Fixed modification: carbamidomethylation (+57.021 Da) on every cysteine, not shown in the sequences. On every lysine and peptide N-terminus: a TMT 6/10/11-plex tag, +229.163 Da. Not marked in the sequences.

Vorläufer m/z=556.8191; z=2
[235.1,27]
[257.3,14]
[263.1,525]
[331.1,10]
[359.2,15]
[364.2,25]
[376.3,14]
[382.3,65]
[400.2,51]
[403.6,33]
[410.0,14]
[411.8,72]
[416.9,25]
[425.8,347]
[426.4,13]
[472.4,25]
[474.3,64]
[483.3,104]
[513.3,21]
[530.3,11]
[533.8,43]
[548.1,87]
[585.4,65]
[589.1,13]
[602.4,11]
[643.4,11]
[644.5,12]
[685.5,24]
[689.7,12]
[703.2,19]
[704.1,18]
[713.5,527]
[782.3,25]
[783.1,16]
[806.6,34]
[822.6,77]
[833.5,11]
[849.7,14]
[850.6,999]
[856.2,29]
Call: ELLQHPF (high, 99%)
Error: +0.7 ppm | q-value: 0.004 | Measured neutral mass: 1111.624 Da | Peptide ends: one end was not made by the enzyme | Residues the ladder does not order: E1-L2
Labelled peaks: b5 = 850.6 | b4 = 713.5 | y2 = 263.1 | b5^2 = 425.8 | p-H2O^2 = 548.1 | a5 = 822.6 | b3 = 585.4 | y3-H2O = 382.3 | b6^2 = 474.3 | y3 = 400.2 | b2 = 472.4 | a4 = 685.5

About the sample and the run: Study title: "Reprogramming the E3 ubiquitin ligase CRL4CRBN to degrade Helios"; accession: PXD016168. This sample is of Homo sapiens origin. Sample details: run type: fraction series; strain: Jurkat; material: cells; health: T-cell acute lymphoblastic leukemia cell line; time: 4 hours; tmt channels: vehicle (DMSO) x3, ALV1 1 µM, ALV2 1 µM; fraction: 10. The peptides come from proteins digested with trypsin. For these measurements the instrument was Orbitrap Fusion Lumos and fragmentation was done by CID. Expect fragment mass errors of up to 0.5 m/z.